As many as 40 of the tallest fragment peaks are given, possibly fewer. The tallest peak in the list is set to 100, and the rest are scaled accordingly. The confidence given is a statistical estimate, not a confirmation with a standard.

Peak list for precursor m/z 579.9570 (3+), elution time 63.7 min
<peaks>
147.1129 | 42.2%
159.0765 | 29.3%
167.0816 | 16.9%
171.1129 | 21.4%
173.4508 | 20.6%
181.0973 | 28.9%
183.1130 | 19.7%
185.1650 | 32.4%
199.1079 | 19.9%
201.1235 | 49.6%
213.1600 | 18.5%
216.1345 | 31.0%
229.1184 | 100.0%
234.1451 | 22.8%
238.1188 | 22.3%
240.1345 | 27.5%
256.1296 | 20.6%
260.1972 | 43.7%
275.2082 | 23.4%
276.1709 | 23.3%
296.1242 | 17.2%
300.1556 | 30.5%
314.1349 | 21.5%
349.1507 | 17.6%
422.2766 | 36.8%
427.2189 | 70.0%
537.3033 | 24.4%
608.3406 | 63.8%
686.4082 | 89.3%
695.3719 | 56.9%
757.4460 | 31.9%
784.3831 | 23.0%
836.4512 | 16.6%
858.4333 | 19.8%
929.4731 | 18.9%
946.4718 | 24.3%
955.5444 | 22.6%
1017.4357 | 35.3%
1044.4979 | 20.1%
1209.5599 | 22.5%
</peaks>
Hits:
1. SAIEKDEEDIADFKK	0.99
Formula: C75H120N18O29 | Precursor mass error: +1.3 ppm | Matched intensity: 23% | Backbone bonds with an ion: 9 of 14 | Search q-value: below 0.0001 | Source protein: Cobalt chelatase (CbiK) (cbiK, D5REW9) | Location: 262-276 | Protein's organism: Fusobacterium nucleatum | Observed mass: 1736.849 Da
Fragment matches: {"y5": 608.3406, "y1": 147.1129, "y3": 422.2766, "b9": 1017.4357, "b2": 159.0765, "y4": 537.3033, "y2": 275.2082, "y10": 1209.5599, "y7": 836.4512}
Probably mixed in: IDAYGAGYISK, charge 2, m/z 579.30; its peaks: b2 229.1184, y2 234.1451, b3 300.1556, y7 695.3719, y8 858.4333, y9 929.4731, y10 1044.4979

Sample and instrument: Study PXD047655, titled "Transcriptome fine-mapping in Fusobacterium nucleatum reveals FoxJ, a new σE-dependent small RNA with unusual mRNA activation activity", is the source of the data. Biological source: Fusobacterium nucleatum subsp. nucleatum ATCC 23726. Sample conditions: strain: ATCC 23726; material: cells; genome: NZ_CP028109.1. The digest was prepared with trypsin. Setup: Orbitrap Fusion, HCD.